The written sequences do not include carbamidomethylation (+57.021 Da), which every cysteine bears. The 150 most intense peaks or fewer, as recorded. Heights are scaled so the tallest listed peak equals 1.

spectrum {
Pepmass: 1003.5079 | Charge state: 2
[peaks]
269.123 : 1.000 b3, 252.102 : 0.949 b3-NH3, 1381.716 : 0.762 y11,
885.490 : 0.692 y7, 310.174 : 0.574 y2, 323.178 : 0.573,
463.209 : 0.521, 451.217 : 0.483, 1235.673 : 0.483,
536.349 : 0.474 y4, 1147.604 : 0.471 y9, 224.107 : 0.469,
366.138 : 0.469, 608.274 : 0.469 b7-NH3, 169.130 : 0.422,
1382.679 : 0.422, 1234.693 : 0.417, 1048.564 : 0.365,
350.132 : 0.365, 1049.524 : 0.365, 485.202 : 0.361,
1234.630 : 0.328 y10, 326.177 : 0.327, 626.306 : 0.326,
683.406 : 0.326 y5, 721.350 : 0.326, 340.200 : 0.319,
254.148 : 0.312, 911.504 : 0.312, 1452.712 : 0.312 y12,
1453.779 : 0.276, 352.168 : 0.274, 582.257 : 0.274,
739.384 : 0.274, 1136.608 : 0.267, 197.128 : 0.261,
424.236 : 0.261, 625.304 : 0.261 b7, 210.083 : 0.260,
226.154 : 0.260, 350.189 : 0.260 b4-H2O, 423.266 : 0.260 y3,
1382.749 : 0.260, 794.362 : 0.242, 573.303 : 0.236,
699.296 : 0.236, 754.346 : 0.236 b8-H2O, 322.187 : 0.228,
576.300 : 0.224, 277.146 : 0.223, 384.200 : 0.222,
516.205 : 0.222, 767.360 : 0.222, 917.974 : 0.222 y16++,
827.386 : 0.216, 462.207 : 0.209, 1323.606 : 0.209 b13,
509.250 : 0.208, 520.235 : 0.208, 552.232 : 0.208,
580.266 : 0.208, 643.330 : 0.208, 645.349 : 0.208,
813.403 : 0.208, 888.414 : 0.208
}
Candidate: NGPVEGAFSVYSDFLLYK
P(correct): 99%
PTMs: none; Formula: C95H136N20O28; Error: +8.9 ppm; Explained intensity: 35%; Measured neutral mass: 2005.001 Da; Order not shown by the fragments: N1-G2, V4-G6, V10-Y11, S12-D13, Y17-K18

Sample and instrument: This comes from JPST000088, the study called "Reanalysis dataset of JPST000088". The sample was taken from Homo sapiens. Raw data were re-searched with three search engines and a combined score under target-decoy FDR control. Runs are repeated analyses of the same fibroblast line, with no experimental groups. The proteins had been digested by trypsin. Note that the instrument was TripleTOF 5600.